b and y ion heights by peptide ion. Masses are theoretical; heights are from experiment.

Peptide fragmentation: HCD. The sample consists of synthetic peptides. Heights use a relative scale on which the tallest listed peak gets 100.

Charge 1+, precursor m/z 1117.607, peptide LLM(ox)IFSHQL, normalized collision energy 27
```text
260.160: 11% <y2>
374.211: 22% <b3>
397.219: 77% <y3>
484.251: 59% <y4>
487.295: 13% <b4>
631.320: 52% <y5>
721.395: 15% <b6>
744.404: 13% <y6>
858.454: 47% <b7>
891.439: 14% <y7>
986.513: 100% <b8>
1004.523: 15% <y8>
```

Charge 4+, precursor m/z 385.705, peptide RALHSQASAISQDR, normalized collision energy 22
```text
175.119: 8% <y1>
209.606: 1% <y3 2+>
253.122: 12% <y4 2+>
290.146: 12% <y2>
309.664: 2% <y5 2+>
341.230: 1% <b3>
347.193: 12% <b6 2+>
374.872: 4% <b11 3+>
382.712: 36% <b7 2+>
418.204: 28% <y3>
426.228: 38% <b8 2+>
461.746: 67% <b9 2+>
478.288: 4% <b4>
505.237: 100% <y4>
518.288: 7% <b10 2+>
561.804: 1% <b11 2+>
565.320: 2% <b5>
618.321: 3% <y5>
693.379: 1% <b6>
764.416: 1% <b7>
922.485: 4% <b9>
```

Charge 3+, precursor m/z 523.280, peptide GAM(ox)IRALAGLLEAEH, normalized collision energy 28
```text
129.066: 14% <b2>
156.077: 70% <y1>
273.147: 6% <b5 2+>
276.101: 9% <b3>
285.119: 19% <y2>
299.645: 50% <y5 2+>
308.665: 15% <b6 2+>
356.156: 45% <y3>
365.207: 21% <b7 2+>
384.698: 4% <y7 2+>
400.726: 14% <b8 2+>
420.217: 6% <y8 2+>
429.237: 27% <b9 2+>
485.199: 93% <y4>
485.779: 19% <b10 2+>
542.321: 3% <b11 2+>
545.286: 6% <b5>
590.328: 10% <y11 2+>
598.283: 100% <y5>
616.324: 17% <b6>
646.870: 20% <y12 2+>
711.367: 10% <y6>
720.387: 30% <y13 2+>
729.408: 23% <b7>
768.389: 32% <y7>
800.445: 17% <b8>
839.426: 17% <y8>
857.466: 54% <b9>
970.550: 34% <b10>
1083.634: 1% <b11>
```

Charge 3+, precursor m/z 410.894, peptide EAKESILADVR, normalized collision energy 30
```text
175.119: 11% <y1>
230.629: 1% <y4 2+>
274.187: 100% <y2>
287.171: 3% <y5 2+>
329.182: 2% <b3>
389.214: 20% <y3>
460.251: 44% <y4>
545.257: 8% <b5>
573.336: 28% <y5>
658.341: 8% <b6>
```

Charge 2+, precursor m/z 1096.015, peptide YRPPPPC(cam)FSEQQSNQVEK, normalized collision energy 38
```text
147.113: 24% <y1>
276.155: 24% <y2>
320.172: 100% <b2>
375.224: 27% <y3>
611.330: 16% <b5>
680.311: 11% <b11 2+>
868.413: 11% <b7>
1015.482: 22% <b8>
1102.514: 11% <b9>
1231.556: 53% <b10>
1359.615: 16% <b11>
1487.674: 16% <b12>
1688.749: 9% <b14>
```

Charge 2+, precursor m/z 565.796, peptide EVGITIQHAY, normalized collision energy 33
```text
182.081: 25% <y1>
229.118: 21% <b2>
253.118: 4% <y2>
286.140: 28% <b3>
366.687: 2% <y6 2+>
390.177: 78% <y3>
399.224: 2% <b4>
518.236: 30% <y4>
631.320: 25% <y5>
732.367: 100% <y6>
845.452: 7% <y7>
902.473: 59% <y8>
```

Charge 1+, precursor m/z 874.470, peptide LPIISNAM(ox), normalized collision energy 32
```text
166.053: 12% <y1>
211.144: 64% <b2>
237.090: 25% <y2>
324.228: 100% <b3>
351.133: 8% <y3>
437.312: 29% <b4>
438.165: 21% <y4>
524.344: 15% <b5>
551.249: 15% <y5>
638.387: 12% <b6>
709.424: 18% <b7>
761.386: 7% <y7>
```

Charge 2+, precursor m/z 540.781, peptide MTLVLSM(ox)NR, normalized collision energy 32
```text
175.119: 5% <y1>
233.095: 28% <b2>
289.162: 3% <y2>
318.660: 4% <y5 2+>
346.180: 20% <b3>
368.195: 2% <y6 2+>
436.197: 6% <y3>
445.248: 7% <b4>
523.229: 49% <y4>
636.313: 100% <y5>
735.382: 58% <y6>
848.466: 38% <y7>
949.514: 13% <y8>
```

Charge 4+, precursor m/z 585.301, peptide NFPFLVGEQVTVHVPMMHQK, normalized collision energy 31
```text
147.113: 24% <y1>
262.119: 16% <b2>
275.171: 10% <y2>
359.171: 10% <b3>
386.186: 14% <y6 2+>
412.230: 9% <y3>
504.249: 6% <y8 2+>
506.240: 9% <b4>
543.271: 15% <y4>
553.784: 10% <y9 2+>
604.307: 39% <y10 2+>
619.324: 23% <b5>
653.842: 22% <y11 2+>
674.311: 7% <y5>
693.029: 21% <y18 3+>
717.871: 16% <y12 2+>
771.364: 100% <y6>
810.903: 54% <y14 2+>
860.437: 39% <y15 2+>
870.432: 22% <y7>
916.979: 36% <y16 2+>
1007.491: 19% <y8>
1106.560: 8% <y9>
```